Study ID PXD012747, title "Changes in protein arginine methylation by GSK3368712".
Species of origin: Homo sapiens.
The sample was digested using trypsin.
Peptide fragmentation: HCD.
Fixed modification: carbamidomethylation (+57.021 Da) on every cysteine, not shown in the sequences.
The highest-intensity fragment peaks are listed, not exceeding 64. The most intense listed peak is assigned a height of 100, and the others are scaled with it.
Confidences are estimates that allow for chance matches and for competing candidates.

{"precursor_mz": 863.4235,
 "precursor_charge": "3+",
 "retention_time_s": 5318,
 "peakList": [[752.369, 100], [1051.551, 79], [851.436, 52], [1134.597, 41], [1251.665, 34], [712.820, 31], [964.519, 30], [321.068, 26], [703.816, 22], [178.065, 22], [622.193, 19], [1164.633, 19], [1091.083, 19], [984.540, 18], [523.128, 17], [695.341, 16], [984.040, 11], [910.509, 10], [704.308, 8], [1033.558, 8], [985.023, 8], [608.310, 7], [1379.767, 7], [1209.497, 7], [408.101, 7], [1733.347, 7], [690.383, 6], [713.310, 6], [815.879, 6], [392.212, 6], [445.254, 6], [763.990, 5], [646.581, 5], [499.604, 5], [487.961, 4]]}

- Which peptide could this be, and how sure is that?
  CCSDVFNQVVKSISIVGSYVGNR, near certain

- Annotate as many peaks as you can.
  y4 445.254 | y5 608.310 | y6 695.341 | y7 752.369 | y8 851.436 | y9 964.519 | y10 1051.551 | y11 1164.633 | y12 1251.665 | y13 1379.767 | y13^2 690.383 | y17^2 910.509 | y18^2 984.040 | y19^2 1033.558 | y20^2 1091.083 | y21^2 1134.597 | b2 321.068 | b3 408.101 | b4 523.128 | b5 622.193 | b10 1209.497 | b12^2 712.820 | b12-18^2 703.816 | b12-17^2 704.308 | y18^2+i 984.540

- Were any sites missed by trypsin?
  Missed after K11; count 1.

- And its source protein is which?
  Alcohol dehydrogenase 1 (ADH1, P00330, Saccharomyces cerevisiae), residues 277 to 299.